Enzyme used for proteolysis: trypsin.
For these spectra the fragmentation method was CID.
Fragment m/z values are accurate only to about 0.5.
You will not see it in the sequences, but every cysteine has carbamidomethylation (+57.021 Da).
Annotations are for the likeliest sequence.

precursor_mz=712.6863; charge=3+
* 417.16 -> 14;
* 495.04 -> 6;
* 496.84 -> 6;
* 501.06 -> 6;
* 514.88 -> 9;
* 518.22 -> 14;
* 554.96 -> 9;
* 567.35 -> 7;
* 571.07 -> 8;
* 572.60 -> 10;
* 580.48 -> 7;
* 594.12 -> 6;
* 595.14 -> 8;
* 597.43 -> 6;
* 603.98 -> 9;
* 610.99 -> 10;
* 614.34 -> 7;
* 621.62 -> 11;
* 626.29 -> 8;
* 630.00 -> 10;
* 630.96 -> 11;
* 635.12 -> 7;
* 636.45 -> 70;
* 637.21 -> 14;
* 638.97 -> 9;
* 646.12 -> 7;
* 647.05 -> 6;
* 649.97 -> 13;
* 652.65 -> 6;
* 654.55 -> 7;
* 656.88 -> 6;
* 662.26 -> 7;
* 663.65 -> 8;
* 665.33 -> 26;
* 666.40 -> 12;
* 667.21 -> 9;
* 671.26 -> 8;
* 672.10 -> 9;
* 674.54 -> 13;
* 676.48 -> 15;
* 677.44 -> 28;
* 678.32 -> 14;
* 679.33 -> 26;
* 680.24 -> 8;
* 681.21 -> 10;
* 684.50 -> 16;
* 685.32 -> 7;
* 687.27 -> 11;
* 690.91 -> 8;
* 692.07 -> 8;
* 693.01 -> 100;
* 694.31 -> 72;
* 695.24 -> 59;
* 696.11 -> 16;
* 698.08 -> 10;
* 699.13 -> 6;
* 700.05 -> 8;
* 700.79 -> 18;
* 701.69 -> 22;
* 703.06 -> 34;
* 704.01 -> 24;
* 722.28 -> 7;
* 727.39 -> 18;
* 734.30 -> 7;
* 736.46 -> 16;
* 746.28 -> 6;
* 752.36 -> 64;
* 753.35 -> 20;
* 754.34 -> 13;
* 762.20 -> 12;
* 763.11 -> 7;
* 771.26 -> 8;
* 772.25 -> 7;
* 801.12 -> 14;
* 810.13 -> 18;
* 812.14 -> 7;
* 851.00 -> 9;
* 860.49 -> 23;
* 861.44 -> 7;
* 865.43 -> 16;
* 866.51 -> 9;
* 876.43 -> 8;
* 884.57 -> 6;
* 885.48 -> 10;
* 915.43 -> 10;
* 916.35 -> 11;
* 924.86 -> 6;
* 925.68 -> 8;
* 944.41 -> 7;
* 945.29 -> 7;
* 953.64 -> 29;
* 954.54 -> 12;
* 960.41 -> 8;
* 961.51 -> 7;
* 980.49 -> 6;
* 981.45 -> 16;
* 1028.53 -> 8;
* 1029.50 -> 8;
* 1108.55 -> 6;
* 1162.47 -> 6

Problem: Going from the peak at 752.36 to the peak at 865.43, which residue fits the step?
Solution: The interval measures 113.07 and matches leucine or isoleucine (L/I), residue mass 113.08.

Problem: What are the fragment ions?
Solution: 518.22 is y4, 665.33 is y5 +F, 752.36 is y6 +S, 865.43 is y7 +L, 1108.55 is y9 +DQ, 554.96 is y9²⁺, 953.64 is y17²⁺, 915.43 is b9, 1028.53 is b10 +I, 514.88 is b10²⁺, 636.45 is b12²⁺ +DQ, 693.01 is b13²⁺ +L, 736.46 is b14²⁺ +S, 810.13 is b15²⁺ +F, 924.86 is b17²⁺ +TE, 981.45 is b18²⁺ +L, 614.34 is b6-H2O, 417.16 is b4 or y3, 860.49 is b16²⁺ or y15²⁺, 666.40 is y5 isotope, 753.35 is y6 isotope, 866.51 is y7 isotope

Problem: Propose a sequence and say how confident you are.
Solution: TEADSKDPAIDQLSFTELR
Est. probability: 99%

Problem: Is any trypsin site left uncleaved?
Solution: 1, after K6.